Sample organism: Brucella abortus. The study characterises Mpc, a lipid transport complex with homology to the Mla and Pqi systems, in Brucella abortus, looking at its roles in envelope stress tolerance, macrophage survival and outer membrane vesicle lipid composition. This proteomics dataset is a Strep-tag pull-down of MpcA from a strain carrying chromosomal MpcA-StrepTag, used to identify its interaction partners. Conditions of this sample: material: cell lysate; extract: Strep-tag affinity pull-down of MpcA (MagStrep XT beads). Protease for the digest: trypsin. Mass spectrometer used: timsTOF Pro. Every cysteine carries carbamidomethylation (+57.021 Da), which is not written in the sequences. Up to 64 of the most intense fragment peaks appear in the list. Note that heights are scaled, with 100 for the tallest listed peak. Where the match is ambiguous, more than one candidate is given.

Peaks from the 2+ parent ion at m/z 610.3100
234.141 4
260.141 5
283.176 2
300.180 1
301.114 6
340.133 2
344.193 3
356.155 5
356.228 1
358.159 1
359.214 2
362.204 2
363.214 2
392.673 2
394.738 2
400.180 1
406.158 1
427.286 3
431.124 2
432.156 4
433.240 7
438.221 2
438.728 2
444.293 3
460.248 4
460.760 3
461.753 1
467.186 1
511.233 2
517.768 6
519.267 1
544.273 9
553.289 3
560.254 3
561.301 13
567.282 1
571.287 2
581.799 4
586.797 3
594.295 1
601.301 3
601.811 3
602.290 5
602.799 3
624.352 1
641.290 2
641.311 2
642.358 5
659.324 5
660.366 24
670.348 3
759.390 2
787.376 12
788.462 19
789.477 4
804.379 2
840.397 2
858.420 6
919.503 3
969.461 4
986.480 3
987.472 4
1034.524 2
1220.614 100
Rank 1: GGADMKVQAQSK (99%)
Modified residues: none | Formula: C49H86N16O18S | Theoretical neutral mass: 1218.6027 Da | Intensity explained: 48% | Cleavages seen: 10 of 11 | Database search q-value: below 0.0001 | Source protein: Uncharacterized protein (BruAb1_0078, Q57FT8) | Species: Brucella abortus | Neutral mass: 1218.605 Da
Peak annotations: 660.366 [y6], 788.462 [y7], 561.301 [y5], 787.376 [b8], 544.273 [y5-NH3], 433.240 [y4], 517.768 [y9++], 858.420 [b9], 301.114 [b4], 659.324 [b7], 642.358 [y6-H2O], 260.141 [int MK], 460.248 [y8++], 581.799 [y11++], 432.156 [b5], 969.461 [b10-NH3], 234.141 [y2], 986.480 [b10], 560.254 [b6], 553.289 [y10++], 601.301 [parent-H2O++], 919.503 [y8], 344.193 [y3-H2O], 1034.524 [y9], 641.311 [b7-H2O], 840.397 [b9-H2O], 359.214 [int MKV], 362.204 [y3], 394.738 [y7++], 356.228 [int KVQ]